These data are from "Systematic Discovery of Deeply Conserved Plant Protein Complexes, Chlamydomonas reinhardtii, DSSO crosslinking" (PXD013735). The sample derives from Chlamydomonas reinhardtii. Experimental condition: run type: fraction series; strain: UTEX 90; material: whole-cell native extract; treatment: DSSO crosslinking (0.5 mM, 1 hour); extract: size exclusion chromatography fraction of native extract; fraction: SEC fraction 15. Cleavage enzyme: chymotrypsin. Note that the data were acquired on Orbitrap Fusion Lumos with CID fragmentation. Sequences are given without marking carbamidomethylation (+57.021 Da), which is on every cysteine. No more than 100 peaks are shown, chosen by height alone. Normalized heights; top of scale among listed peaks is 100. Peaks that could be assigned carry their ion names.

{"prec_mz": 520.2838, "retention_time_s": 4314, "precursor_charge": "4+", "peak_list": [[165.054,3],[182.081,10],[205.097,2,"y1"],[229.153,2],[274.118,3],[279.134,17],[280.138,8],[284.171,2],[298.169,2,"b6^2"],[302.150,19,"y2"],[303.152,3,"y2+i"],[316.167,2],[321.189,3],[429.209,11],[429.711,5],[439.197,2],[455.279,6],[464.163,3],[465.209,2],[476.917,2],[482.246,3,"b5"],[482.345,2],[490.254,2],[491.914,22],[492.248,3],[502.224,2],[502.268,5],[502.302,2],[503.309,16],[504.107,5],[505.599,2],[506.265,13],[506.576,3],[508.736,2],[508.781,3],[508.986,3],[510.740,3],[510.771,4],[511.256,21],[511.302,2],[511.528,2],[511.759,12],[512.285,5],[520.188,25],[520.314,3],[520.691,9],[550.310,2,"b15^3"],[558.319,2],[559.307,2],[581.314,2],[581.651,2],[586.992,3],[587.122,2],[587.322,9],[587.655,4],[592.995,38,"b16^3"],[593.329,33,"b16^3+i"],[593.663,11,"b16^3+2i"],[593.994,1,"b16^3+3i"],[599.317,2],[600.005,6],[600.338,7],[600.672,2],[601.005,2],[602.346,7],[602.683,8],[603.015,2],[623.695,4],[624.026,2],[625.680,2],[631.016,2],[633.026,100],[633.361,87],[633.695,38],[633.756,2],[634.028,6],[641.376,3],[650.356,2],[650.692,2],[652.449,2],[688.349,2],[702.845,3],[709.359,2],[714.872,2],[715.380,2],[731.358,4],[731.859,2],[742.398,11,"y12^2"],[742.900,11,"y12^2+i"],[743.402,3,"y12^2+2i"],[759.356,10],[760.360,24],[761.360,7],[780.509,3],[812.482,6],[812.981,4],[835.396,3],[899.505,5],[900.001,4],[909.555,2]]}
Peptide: RGPNGLDLNKLKNDIQPW
Estimated probability: 0.90
Molecular formula: C92H148N28O27; Precursor mass error: -0.4 ppm; Matched intensity: 18%; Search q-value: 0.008; Organism: Chlamydomonas reinhardtii; Precursor neutral mass: 2077.106 Da